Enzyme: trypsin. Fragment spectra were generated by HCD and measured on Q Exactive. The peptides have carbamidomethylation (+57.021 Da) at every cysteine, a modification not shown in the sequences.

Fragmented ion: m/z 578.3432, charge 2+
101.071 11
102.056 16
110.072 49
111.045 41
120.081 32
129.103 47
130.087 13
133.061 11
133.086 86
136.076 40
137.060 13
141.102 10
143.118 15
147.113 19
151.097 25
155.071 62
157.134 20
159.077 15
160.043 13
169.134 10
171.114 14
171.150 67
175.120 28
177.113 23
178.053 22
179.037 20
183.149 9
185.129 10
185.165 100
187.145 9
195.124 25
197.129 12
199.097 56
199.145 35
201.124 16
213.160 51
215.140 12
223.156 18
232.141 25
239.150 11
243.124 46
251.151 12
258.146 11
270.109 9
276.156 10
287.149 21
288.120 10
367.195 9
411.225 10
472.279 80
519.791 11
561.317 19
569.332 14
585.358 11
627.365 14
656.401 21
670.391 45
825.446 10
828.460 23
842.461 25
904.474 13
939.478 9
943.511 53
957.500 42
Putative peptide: VLTGEALPVEK (probable, 90%)
Modifications: none
Formula: C52H90N12O17
Error: +14.8 ppm
Share of listed intensity explained: 32%
Backbone bonds with an ion: 7 of 10
Order taken from the database: V1-L2, G4-E5, P8-V9
Interpreted peaks: 102.06 is imm. E; 129.10 is y1-H2O; 130.09 is y1-NH3; 147.11 is y1; 185.17 is a2; 213.16 is b2; 258.15 is y2-H2O; 270.11 is int TGE-H2O; 276.16 is y2; 288.12 is int TGE; 411.23 is int EALP; 472.28 is y4; 519.79 is y10-H2O++; 569.33 is p-H2O++; 585.36 is y5; 656.40 is y6; 825.45 is y8-NH3; 842.46 is y8; 943.51 is y9